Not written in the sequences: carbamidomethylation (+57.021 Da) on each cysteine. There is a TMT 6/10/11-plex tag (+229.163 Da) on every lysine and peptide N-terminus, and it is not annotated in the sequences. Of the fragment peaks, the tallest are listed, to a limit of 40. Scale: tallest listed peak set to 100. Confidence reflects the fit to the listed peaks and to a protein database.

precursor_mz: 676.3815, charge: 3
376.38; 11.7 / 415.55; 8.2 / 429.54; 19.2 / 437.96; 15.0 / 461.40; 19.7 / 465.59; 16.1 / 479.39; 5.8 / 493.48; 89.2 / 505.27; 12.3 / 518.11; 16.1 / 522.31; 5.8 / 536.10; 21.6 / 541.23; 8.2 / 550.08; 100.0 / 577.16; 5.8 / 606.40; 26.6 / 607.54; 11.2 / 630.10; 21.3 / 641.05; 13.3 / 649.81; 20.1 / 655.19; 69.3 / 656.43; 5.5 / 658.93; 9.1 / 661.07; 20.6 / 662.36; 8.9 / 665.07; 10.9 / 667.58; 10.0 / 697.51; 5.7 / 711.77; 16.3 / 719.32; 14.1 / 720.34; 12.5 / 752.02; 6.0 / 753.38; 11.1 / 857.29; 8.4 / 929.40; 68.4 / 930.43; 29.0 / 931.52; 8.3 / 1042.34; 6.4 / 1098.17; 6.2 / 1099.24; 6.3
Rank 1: DDM(+15.99)IHQLPLLTEK (99%)
Elemental formula: C84[13C]8H153N19[15N]2O27S | Theoretical neutral mass: 2026.1175 Da | Precursor mass error: +2.6 ppm | Taxon: Homo sapiens
Explained peaks:
- 550.08: b7^2+
- 493.48: b6^2+
- 655.19: b9^2+
- 929.40: y6
- 930.43: y6 13C
- 606.40: y3
- 429.54: b5^2+
- 711.77: b10^2+
- 465.59: y6^2+
- 719.32: y4
- 505.27: y2
- 376.38: y1
- 607.54: y3 13C
- 857.29: b5
- 522.31: y7^2+

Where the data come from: Organism: Homo sapiens. Recorded for this sample: run type: fraction series; material: hiPSC-derived pancreatic endocrine cells and adult pancreatic islets (mixed in TMT pool); extract: basic pH reversed-phase peptide fraction. Peptides were produced with trypsin as the protease. Instrument = Orbitrap Fusion; fragmentation = CID. Fragments were measured at unit resolution, so match them within 0.5 m/z.